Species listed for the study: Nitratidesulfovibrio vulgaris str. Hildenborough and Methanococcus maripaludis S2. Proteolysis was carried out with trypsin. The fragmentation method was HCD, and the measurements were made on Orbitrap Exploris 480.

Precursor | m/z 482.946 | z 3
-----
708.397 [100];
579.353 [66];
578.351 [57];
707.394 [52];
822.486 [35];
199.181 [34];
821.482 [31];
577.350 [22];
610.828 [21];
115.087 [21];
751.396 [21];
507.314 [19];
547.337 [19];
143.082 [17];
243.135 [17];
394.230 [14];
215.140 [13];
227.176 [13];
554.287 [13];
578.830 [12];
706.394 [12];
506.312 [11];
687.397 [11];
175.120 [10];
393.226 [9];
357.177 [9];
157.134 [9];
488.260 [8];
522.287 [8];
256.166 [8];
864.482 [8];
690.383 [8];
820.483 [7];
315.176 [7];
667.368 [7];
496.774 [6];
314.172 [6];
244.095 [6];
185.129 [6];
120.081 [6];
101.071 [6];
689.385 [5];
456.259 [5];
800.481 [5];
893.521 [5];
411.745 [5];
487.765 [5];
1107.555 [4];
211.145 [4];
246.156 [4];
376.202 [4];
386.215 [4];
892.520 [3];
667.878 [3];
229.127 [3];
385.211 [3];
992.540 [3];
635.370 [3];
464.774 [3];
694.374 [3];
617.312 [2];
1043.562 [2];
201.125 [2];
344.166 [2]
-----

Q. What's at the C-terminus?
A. That is lysine (K).

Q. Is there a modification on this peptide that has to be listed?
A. Yes, the peptide is modified: oxidation on M8.

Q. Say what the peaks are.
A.
y4	547.337
y5 +M(ox)	694.374
y6 +G	751.396
y6^2	376.202
y7 +L	864.482
y8 +Q	992.540
y8^2	496.774
y9^2 +D	554.287
y10^2 +L	610.828
y11^2 +L	667.368
b2 +LL	227.176
y6-CH4SO	687.397
y7-CH4SO	800.481
y8-CH4SO^2	464.774
y8-NH3^2	488.260
y9-CH4SO	1043.562
y9-CH4SO^2	522.287
y10-CH4SO^2	578.830
y11-CH4SO^2	635.370
a2	199.181
imm(Q)	101.071
imm(F)	120.081

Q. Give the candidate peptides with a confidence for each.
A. {"LLLDQLGM(ox)PFRK": "99%"}

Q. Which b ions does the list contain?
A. b2.

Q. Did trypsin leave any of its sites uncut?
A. 1 skipped, after R11.